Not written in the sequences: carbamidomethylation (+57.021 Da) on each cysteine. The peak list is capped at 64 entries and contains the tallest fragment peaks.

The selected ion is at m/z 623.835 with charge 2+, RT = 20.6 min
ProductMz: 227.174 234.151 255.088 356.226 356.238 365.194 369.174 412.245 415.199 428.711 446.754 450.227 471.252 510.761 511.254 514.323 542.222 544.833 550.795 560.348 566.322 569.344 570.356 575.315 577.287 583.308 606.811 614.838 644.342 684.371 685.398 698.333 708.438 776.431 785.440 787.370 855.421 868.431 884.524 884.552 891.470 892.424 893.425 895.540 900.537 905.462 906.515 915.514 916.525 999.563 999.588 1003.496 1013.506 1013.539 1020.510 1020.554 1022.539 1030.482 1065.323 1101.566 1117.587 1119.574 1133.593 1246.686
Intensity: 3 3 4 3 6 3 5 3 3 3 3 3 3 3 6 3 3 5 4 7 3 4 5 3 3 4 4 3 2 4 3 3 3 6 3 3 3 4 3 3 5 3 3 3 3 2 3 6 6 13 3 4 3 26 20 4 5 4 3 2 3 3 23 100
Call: ILEDGRLTDSK
Probability: 99%
Molecular formula: C52H91N15O20; Calculated monoisotopic mass: 1245.6565 Da; Bond coverage: 8 of 10; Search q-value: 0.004; Observed mass: 1245.655 Da; Specificity: one end was not made by the enzyme; Order not fixed by the main ion series: G5-R6, T8-D9
Assignments: 227.174 b2, 234.151 y2, 356.226 b3, 450.227 y4, 471.252 b4, 510.761 y9²⁺, 550.795 b10²⁺, 614.838 precursor-H2O²⁺, 684.371 b6, 776.431 y7, 891.470 y8, 1003.496 y9-NH3, 1013.539 b9, 1020.510 y9, 1133.593 y10, 1246.686 precursor

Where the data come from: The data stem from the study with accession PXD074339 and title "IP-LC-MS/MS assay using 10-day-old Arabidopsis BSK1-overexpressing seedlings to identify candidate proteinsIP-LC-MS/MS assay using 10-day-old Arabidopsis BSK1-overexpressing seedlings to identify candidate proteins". The sample was taken from Arabidopsis thaliana. Seedling proteins extracted in sucrose/Tris buffer, anti-GFP magnetic bead immunoprecipitation, DTT reduction, iodoacetamide alkylation, trypsin digestion; Easy-nLC 1200 coupled to timsTOF Pro LC-MS/MS. Sample conditions: material: seedlings; time: 10 days; extract: anti-GFP immunoprecipitation. Proteins were proteolysed with trypsin. Which instrument and fragmentation? timsTOF Pro and CID.